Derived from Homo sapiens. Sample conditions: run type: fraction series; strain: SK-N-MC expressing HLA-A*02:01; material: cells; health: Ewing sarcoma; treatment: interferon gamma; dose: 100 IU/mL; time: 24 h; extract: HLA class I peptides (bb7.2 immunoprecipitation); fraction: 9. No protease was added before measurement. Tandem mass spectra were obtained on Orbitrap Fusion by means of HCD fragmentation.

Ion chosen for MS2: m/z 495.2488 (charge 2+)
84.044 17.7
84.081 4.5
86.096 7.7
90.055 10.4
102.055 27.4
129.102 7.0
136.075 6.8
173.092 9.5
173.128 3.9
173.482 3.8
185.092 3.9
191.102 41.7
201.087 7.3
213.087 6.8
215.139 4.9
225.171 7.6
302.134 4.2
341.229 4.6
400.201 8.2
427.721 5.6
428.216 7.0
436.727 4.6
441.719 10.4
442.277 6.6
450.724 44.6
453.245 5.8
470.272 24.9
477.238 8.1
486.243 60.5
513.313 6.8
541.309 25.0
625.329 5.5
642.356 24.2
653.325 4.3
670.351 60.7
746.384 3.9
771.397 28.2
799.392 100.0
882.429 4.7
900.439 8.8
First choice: RLAEAEETA (0.99)
Formula: C40H68N12O17
Precursor error: +0.5 ppm
Intensity explained: 87%
Cleavages seen: 6 of 8
Protein match: Cell cycle and apoptosis regulator protein 2 (CCAR2, Q8N163)
Residues: 867-875
Measured neutral mass: 988.483 Da
Order not shown by the fragments: R1-A3
What each peak is:
84.04  immonium E-H2O
86.10  immonium L/I
90.06  y1+
102.06  immonium E
173.09  y2-H2O+
191.10  y2+
201.09  int. AE
302.13  y3-H2O+
341.23  b3+
400.20  b7++
441.72  b8-H2O++
442.28  a4+
450.72  b8++
453.25  b4-NH3+
470.27  b4+
486.24  prec-H2O++
513.31  a5+
541.31  b5+
642.36  a6+
653.33  b6-NH3+
670.35  b6+
771.40  a7+
799.39  b7+
882.43  b8-H2O+
900.44  b8+